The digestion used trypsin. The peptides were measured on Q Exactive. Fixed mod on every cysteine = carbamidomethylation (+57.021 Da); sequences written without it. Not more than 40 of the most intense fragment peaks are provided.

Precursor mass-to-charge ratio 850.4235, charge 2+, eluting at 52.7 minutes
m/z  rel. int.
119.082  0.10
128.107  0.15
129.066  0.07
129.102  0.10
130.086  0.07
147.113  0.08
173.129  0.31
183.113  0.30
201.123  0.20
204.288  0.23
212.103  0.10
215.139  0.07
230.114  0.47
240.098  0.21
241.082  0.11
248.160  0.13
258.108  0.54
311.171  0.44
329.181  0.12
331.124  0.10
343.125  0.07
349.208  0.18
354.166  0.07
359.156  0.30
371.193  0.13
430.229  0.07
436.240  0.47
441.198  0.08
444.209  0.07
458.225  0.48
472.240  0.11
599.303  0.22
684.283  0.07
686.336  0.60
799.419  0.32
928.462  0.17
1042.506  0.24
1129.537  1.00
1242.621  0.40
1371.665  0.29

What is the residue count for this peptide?
Peptide length = 15 residues.

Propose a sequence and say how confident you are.
1. VTQEISNQ[+0.9840]ISYSTTK - strong, 95%
2. VTQEISN[+0.9840]QISYSTTK - very weak, 5%
These differ only in where the modification sits.

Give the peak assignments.
129.102: y_1-H2O
130.086: y_1-NH3
147.113: y_1
173.129: a_2
183.113: b_2-H2O
201.123: b_2
212.103: internal TQ-H2O
230.114: internal TQ
240.098: internal QE-H2O
248.160: y_2
258.108: internal QE
311.171: b_3-H2O
329.181: b_3
331.124: internal SNQ[+0.9840]
349.208: y_3
359.156: internal TQE
371.193: internal QEI
430.229: a_4
436.240: y_4
441.198: b_4-NH3
444.209: internal EISN
458.225: b_4
472.240: internal TQEI
599.303: y_5
686.336: y_6
799.419: y_7
928.462: y_8
1042.506: y_9
1129.537: y_10
1242.621: y_11
1371.665: y_12

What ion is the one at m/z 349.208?
That's y_3 at m/z 349.208, in other words the last 3 residues (TTK), charge 1+.

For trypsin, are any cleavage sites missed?
Missed sites: 0.

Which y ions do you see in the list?
y1, y2, y3, y4, y5, y6, y7, y8, y9, y10, y11 and y12.

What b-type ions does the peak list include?
b2, b3 and b4.